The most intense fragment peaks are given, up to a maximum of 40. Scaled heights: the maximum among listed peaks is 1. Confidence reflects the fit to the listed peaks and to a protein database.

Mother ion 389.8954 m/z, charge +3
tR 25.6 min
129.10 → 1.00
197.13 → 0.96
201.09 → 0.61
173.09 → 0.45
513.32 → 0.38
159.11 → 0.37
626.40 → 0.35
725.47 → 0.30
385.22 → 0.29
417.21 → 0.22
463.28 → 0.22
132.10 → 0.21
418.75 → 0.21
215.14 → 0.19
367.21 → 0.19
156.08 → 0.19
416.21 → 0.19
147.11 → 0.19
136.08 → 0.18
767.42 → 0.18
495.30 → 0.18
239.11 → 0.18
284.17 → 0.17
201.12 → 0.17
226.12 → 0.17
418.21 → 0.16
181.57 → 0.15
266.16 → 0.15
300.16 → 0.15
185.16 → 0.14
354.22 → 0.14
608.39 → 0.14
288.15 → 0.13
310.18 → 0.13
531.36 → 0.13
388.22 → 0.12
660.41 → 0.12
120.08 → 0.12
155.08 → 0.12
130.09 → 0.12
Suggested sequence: ELAEVIKTHK (prob. 99%)
PTMs: none
Calculated monoisotopic mass: 1166.6659 Da
Matched intensity: 43%
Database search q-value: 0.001
From protein: SH3 and multiple ankyrin repeat domains protein 3 (SHANK3, Q9BYB0)
Location: 405-414
Neutral mass: 1166.664 Da
Order not shown by the fragments: E1-L2, A3-E4
Fragment ions: y1 147.11; y2 284.17; y3 385.22; y4 513.32; y5 626.40; y6 725.47; y8++ 463.28; y1-H2O 129.10; y1-NH3 130.09; y2-H2O 266.16; y3-H2O 367.21; y4-H2O 495.30; y5-H2O 608.39; y7-H2O++ 418.75; a2 215.14; internal-AEV 300.16

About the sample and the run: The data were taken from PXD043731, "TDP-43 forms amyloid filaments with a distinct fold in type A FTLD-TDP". Source organism: Homo sapiens. Proteolytic enzyme: chymotrypsin. Acquisition details: instrument Orbitrap Eclipse, fragmentation HCD.